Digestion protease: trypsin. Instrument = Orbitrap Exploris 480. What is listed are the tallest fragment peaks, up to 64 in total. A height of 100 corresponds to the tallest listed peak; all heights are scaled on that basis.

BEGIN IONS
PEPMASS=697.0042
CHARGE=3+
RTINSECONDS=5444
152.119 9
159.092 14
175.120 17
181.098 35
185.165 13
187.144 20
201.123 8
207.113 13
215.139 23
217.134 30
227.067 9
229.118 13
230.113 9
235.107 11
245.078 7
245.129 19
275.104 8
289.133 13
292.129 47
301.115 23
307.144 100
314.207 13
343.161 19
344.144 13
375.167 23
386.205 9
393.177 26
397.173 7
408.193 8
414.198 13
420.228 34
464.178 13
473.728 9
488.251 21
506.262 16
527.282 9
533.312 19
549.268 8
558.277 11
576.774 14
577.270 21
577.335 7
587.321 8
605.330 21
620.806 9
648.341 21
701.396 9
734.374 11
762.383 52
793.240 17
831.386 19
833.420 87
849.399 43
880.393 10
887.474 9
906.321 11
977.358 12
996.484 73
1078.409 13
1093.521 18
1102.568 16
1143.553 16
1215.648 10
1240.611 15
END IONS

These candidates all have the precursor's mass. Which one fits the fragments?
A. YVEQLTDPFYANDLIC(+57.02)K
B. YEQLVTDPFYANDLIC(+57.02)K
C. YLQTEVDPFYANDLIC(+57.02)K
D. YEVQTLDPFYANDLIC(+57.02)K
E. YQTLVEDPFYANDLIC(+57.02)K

Candidate E. How many b and y ions does each candidate match? 13 for A, 13 for B, 14 for C, 13 for D and 17 for E.

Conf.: firm, 99%
Peak identities:
307.14  y2 +C(+57.02)K
420.23  y3 +I
533.31  y4 +L
648.34  y5 +D
762.38  y6 +N
833.42  y7 +A
996.48  y8 +Y
1143.55  y9 +F
1240.61  y10 +P
620.81  y10++
292.13  b2 +YQ
393.18  b3 +T
506.26  b4 +L
605.33  b5 +V
734.37  b6 +E
849.40  b7 +D
1093.52  b9 +PF
289.13  y2-H2O
275.10  b2-NH3
375.17  b3-H2O
488.25  b4-H2O
587.32  b5-H2O
831.39  b7-H2O
577.34  a5
187.14  internal TL-CO
201.12  internal VE-CO
207.11  internal YA-CO
215.14  internal TL
217.13  internal PF-CO
227.07  internal ED-H2O
229.12  internal VE
230.11  internal QT
235.11  internal YA
245.08  internal ED
245.13  internal PF
301.12  internal AND
314.21  internal TLV
343.16  internal NDL
344.14  internal VED
408.19  internal PFY
414.20  internal ANDL
464.18  internal YAND